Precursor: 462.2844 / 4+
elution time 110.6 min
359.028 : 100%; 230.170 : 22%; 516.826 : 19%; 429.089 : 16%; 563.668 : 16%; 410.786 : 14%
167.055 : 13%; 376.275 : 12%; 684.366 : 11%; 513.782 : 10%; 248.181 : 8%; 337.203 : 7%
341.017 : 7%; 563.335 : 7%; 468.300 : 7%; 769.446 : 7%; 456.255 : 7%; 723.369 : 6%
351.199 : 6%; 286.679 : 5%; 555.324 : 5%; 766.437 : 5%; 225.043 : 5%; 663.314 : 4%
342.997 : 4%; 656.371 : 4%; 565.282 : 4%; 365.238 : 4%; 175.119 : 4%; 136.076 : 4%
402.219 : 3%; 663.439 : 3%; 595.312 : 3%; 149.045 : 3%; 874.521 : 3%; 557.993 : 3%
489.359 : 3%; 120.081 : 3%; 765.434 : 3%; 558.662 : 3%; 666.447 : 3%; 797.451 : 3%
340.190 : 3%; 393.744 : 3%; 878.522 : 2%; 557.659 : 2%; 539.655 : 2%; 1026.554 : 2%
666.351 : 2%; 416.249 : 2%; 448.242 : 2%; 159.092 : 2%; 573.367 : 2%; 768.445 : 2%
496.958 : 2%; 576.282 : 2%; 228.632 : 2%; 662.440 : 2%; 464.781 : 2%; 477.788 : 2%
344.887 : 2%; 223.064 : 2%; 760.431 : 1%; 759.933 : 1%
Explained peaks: y1 (376.275), y3++ (410.786), y4++ (468.300), y5++ (516.826), y5+++ (344.887), y6++ (573.367), b1 (416.249), b2++ (286.679), b3++ (351.199), b6 (1026.554), b6++ (513.782), b2-NH3 (555.324), b3-NH3 (684.366), b4-NH3 (797.451), imm. W (159.092), intact tag (230.170)
Ranking:
1) [TMT6plex]-WRELPDSK[TMT6plex]K[TMT6plex] (firm, 99%)
Modified residues: a TMT 6/10/11-plex tag on the N-terminus, a TMT 6/10/11-plex tag on K8 and a TMT 6/10/11-plex tag on K9
Formula: C76[13C]12H143N18[15N]3O21
Calculated monoisotopic mass: 1845.1081 Da
Precursor error: +0.2 ppm
Explained intensity: 29%
Bonds covered: 7 of 8
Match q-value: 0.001
Organism: Homo sapiens

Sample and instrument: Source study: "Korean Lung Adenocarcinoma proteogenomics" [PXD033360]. The material is from Homo sapiens. Recorded for this sample: material: lung tissue; clinical group: never-smoker lung adenocarcinoma without EGFR or ALK alteration; extract: tryptic peptides, high-pH reversed-phase fraction, global proteome; fraction: 15. The peptides come from proteins digested with trypsin. Fragmentation by HCD; spectra measured on Q Exactive.